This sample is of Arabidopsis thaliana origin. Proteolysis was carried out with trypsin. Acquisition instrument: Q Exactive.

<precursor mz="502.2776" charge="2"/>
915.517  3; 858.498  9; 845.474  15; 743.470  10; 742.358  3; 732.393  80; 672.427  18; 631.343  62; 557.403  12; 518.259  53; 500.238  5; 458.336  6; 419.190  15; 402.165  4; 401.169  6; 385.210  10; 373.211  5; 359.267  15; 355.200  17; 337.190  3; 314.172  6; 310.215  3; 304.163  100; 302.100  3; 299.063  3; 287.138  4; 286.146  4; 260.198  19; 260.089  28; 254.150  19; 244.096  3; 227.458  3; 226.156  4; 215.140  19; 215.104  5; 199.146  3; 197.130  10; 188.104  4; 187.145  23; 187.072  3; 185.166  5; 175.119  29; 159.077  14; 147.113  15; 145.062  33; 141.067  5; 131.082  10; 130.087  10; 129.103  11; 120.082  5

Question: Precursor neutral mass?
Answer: Applying (m/z − 1.00728) × 2 yields 1002.541 Da.

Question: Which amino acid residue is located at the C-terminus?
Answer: Residue: arginine (R).

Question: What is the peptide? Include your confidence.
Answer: GTLTIVDER
ID confidence: near certain

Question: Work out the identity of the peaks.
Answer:
- a2, 131.082
- b2-H2O, 141.067
- b2, 159.077
- y1, 175.119
- internal-TL-CO, 187.145
- internal-TL-H2O, 197.130
- internal-VD, 215.104
- internal-TL, 215.140
- b3-H2O, 254.150
- y2-NH3, 287.138
- y2, 304.163
- b4-H2O, 355.200
- b4, 373.211
- y3-NH3, 402.165
- y3, 419.190
- y4, 518.259
- y5, 631.343
- y6, 732.393
- y7, 845.474

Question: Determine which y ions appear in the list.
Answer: y1, y2, y3, y4, y5, y6 and y7.

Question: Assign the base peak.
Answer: Identity of m/z 304.163: y2 - the last 2 residues (ER), charge 1+.